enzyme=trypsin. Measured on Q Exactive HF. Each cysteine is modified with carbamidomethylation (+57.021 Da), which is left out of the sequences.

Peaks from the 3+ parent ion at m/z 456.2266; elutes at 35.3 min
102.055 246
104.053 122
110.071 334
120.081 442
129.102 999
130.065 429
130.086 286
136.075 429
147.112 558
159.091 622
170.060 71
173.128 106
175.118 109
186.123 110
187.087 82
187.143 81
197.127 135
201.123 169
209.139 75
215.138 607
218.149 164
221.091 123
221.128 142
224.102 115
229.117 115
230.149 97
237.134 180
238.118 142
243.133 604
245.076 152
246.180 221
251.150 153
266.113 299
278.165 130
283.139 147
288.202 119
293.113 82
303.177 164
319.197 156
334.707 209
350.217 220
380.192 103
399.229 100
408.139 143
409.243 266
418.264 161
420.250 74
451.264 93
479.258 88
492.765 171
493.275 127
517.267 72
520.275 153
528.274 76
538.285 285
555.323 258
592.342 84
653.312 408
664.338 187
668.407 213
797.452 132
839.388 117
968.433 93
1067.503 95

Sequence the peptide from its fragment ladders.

A neutral mass of 1365.658 Da follows from the precursor at m/z 456.2266 with charge 3+.

Take water plus a proton (19.018) as the start and read the y series from the C-terminus:
y1 147.112: +128.094 = K
y2 246.180: +99.068 = V
y3 409.243: +163.063 = Y
y4 538.285: +129.042 = E
y5 653.312: +115.027 = D
y6 839.388: +186.076 = W
y7 968.433: +129.045 = E
y8 1067.503: +99.070 = V
From the end of the y ladder to the whole peptide (MH+): 299.16 = tentatively L/I + W, order unknown

Beginning at a proton (1.007), read the b ions from the N-terminus:
b? 399.229: +398.222 = a gap that this step does not resolve
b? 528.274: +129.045 = E

So far the sequence reads [gap 299.16]VEWDEYVK, with masses in place of the unread parts.

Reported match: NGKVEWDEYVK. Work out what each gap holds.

NGK weighs 299.159, for the gap of 299.16.
Its calculated mass is 1365.656 Da, and the precursor gives 1365.658.

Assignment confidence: 0.99
Peak identities:
imm E: 102.055
y1-H2O: 129.102
y1-NH3: 130.086
imm Y: 136.075
y1: 147.112
imm W: 159.091
y2: 246.180
b3-NH3: 283.139
b4: 399.229
DEY internal: 408.139
y3: 409.243
y4-H2O: 520.275
b5: 528.274
y4: 538.285
y5: 653.312
y6: 839.388
y7: 968.433
y8: 1067.503